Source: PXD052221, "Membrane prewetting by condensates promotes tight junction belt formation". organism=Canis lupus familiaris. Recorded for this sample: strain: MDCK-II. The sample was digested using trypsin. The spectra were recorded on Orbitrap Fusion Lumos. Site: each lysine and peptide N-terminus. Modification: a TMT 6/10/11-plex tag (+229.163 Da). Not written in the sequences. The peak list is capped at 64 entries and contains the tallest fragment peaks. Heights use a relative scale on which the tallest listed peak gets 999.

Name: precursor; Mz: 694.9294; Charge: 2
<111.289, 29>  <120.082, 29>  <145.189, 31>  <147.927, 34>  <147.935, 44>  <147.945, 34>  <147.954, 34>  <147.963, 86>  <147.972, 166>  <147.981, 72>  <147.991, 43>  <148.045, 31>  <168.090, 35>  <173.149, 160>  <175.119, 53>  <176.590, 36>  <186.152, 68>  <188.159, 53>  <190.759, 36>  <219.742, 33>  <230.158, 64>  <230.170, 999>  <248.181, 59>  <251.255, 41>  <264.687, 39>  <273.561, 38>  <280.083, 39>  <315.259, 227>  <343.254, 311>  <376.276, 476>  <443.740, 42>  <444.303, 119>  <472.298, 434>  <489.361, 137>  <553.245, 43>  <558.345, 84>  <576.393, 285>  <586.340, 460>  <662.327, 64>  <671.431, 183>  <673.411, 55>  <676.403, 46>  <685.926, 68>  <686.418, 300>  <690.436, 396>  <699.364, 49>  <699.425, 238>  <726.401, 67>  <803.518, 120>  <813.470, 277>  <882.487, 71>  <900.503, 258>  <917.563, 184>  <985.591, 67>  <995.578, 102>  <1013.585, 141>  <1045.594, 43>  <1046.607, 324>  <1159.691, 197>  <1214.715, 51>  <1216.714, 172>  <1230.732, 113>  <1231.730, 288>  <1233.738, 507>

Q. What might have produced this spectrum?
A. LENINSLK
Chance of being right: 0.99

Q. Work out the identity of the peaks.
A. 376.276 y1, 489.361 y2, 576.393 y3, 690.436 y4, 803.518 y5, 917.563 y6, 1046.607 y7, 343.254 b1, 472.298 b2, 586.340 b3, 699.425 b4, 813.470 b5, 900.503 b6, 1013.585 b7, 673.411 y4-NH3, 882.487 b6-H2O, 995.578 b7-H2O, 315.259 a1, 444.303 a2, 558.345 a3, 671.431 a4, 985.591 a7, 685.926 parent-H2O++, 686.418 parent-NH3++, 230.170 whole tag

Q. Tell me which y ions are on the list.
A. y1, y2, y3, y4, y5, y6 and y7.

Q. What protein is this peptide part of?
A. NEDD8 ultimate buster 1 (NUB1, A0A8C0QI65), residues 438 to 445.

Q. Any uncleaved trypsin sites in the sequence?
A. There are none.

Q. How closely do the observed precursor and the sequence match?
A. Calculation gives m/z 694.9293, hence an error of +0.1 ppm.